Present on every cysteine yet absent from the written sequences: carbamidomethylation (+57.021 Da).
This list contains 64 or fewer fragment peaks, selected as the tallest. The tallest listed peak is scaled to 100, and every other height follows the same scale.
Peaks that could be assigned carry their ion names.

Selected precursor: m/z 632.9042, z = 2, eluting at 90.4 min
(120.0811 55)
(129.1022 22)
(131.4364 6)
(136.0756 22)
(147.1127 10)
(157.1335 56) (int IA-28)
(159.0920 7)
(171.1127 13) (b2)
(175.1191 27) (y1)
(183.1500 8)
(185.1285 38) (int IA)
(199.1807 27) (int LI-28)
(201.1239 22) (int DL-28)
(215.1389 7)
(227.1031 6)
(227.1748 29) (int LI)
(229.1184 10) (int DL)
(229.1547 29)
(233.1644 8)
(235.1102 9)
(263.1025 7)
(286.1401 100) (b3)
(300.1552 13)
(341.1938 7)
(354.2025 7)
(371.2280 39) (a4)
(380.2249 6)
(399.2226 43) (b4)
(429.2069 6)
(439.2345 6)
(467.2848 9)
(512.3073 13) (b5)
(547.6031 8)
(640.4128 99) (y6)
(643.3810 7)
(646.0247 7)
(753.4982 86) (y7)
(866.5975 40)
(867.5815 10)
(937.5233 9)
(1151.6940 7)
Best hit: LGDLILPIAAIR, probability 50% / IGDLILPIAAIR, probability 50%
The sequence fits with Ile and with Leu.
Measured neutral mass: 1263.794 Da

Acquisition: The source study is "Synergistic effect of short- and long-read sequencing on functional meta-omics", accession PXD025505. Sample details: organism: human gut metagenome; material: feces; clinical group: healthy; extract: protein fraction from sequential DNA/RNA/protein extraction, in-gel tryptic digest. Proteolytic enzyme: trypsin. The instrument used was Q Exactive HF.